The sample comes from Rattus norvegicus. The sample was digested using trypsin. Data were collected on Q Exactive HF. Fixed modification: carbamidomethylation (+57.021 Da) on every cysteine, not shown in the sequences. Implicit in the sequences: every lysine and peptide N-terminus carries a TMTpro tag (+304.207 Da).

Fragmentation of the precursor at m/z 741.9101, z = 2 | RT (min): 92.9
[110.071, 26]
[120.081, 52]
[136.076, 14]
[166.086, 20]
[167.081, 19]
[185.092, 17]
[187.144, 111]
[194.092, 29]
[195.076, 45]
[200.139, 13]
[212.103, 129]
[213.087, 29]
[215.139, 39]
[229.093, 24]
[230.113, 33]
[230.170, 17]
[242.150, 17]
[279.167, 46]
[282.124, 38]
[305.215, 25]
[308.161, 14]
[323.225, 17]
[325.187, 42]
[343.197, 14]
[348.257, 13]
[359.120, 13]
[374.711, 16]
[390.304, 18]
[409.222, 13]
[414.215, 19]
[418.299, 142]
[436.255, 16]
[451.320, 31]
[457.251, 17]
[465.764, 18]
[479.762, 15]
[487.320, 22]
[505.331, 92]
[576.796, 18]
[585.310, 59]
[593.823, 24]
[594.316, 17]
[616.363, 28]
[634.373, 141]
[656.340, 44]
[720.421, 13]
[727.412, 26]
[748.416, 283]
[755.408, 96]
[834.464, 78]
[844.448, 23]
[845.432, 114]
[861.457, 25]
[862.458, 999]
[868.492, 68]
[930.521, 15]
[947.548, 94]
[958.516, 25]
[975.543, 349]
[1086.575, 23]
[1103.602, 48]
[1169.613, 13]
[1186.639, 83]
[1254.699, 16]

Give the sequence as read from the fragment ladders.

Precursor m/z = 741.9101, charge = 2+, neutral mass = 1481.806 Da.

Take a proton (1.007) as the start and read the b series from the N-terminus:
b1 418.299: +417.292 = L/I with the terminal +304.21
b2 505.331: +87.032 = S
b3 634.373: +129.042 = E
b4 748.416: +114.043 = N
b5 862.458: +114.042 = N
b6 975.543: +113.085 = L/I
b7 1103.602: +128.059 = Q
Gap from the last b ion to MH+ - H2O: 361.20 = an unassigned stretch

These steps get as far as LSENNLQ<361.20>, leaving the gaps open. I and L are not distinguished.

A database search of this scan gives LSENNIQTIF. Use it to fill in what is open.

361.20: TIF, 361.200 by calculation
The whole peptide comes to 1481.805 Da, against 1481.806 measured.

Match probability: 99%
Identified fragments:
immonium F 120.081
y1 166.086
int. TI-CO 187.144
int. QT-H2O 212.103
int. TI 215.139
int. NN 229.093
int. QT 230.113
int. IQ 242.150
y2 279.167
intact tag 305.215
int. IQT-H2O 325.187
int. IQT 343.197
a1 390.304
b1 418.299
b2-H2O 487.320
b2 505.331
b3-H2O 616.363
b3 634.373
a4 720.421
b4 748.416
a5 834.464
b5-H2O 844.448
b5-NH3 845.432
b5 862.458
a6 947.548
b6-NH3 958.516
b6 975.543
b7-NH3 1086.575
b7 1103.602
b8-H2O 1186.639